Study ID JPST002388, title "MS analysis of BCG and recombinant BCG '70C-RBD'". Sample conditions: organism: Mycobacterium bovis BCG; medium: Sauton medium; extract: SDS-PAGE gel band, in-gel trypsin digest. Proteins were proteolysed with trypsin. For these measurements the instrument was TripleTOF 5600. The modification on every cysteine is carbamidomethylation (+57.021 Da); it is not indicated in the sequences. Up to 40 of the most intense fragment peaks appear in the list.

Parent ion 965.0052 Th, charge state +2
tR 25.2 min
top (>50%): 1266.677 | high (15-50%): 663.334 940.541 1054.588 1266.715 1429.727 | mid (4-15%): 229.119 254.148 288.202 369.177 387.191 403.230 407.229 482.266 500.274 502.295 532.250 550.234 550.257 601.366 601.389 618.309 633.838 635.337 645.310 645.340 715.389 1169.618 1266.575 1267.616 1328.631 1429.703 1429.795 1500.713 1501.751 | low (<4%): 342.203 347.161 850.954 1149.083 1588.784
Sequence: LDLSAYPDNPLEVVDIR
Est. probability: 99%
Competing matches: none found
Modified residues: none
Molecular formula: C86H137N21O29
Calculated mass: 1927.9891 Da
Precursor error: +3.5 ppm
Explained intensity: 64%
Bonds covered: 11 of 16
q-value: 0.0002
Neutral mass: 1927.996 Da
Order taken from the database: L1-D2, S4-A5, P10-E12, I16-R17
Assigned peaks: {"288.20": "y2", "403.23": "y3", "502.30": "y4", "601.37": "y5", "940.54": "y8", "1054.59": "y9", "1169.62": "y10", "1266.68": "y11", "633.84": "y11++", "1429.73": "y12", "850.95": "y15++", "229.12": "b2", "342.20": "b3", "500.27": "b5", "663.33": "b6", "1328.63": "b12", "482.27": "b5-H2O", "635.34": "a6"}